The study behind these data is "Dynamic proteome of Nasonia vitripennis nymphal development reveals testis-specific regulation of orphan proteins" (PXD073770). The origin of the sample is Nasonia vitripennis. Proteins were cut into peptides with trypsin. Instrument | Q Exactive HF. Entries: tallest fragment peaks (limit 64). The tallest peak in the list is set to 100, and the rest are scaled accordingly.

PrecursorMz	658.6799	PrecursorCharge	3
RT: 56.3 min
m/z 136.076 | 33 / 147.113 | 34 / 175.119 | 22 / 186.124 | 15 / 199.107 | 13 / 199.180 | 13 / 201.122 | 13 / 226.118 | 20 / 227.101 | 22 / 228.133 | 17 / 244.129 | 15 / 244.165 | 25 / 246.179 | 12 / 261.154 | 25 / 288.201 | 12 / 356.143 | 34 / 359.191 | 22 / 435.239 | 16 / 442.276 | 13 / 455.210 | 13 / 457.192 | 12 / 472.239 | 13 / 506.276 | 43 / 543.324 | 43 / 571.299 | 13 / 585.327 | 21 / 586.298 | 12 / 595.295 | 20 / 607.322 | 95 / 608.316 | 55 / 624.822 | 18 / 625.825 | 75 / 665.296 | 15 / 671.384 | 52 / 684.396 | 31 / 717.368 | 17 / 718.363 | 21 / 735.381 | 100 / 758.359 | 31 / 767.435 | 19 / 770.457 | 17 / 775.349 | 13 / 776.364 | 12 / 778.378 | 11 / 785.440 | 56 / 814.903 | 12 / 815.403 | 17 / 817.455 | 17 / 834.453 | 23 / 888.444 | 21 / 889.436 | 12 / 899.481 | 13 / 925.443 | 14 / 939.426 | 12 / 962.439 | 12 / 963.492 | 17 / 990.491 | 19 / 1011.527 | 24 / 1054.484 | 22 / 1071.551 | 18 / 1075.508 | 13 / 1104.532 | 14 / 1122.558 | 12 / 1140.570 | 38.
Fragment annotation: 175.119 y1, 199.107 int TP, 201.122 a2, 227.101 int PE, 228.133 int VQ, 244.129 int DK, 288.201 y2, 356.143 int PEE, 359.191 y6-H2O^2, 435.239 y3, 442.276 y4-CH4SO, 455.210 b4-NH3, 457.192 int TPEE, 472.239 b4, 506.276 y4, 543.324 y5-CH4SO, 585.327 b5, 586.298 y10-H2O^2, 595.295 y10^2, 607.322 y5, 671.384 y6-CH4SO, 684.396 b6, 717.368 y6-H2O, 718.363 y6-NH3, 735.381 y6, 767.435 b7-H2O, 785.440 b7, 834.453 y7, 963.492 y8, 1011.527 b9, 1075.508 y9-NH3, 1122.558 b10-H2O, 1140.570 b10
Ranked matches: {"LDDKIVTPEEVQTAM(+15.99)LR": "99%"}
Molecular formula: C84H144N22O30S
Precursor error: +2.0 ppm
Share of listed intensity explained: 58%
Cleavages seen: 12 of 16
Protein: Protein tilB homolog (100118264, A0A7M7LJ51)
Residues: 120-136
Species: Nasonia vitripennis
Order taken from the database: L1-K4, P8-E9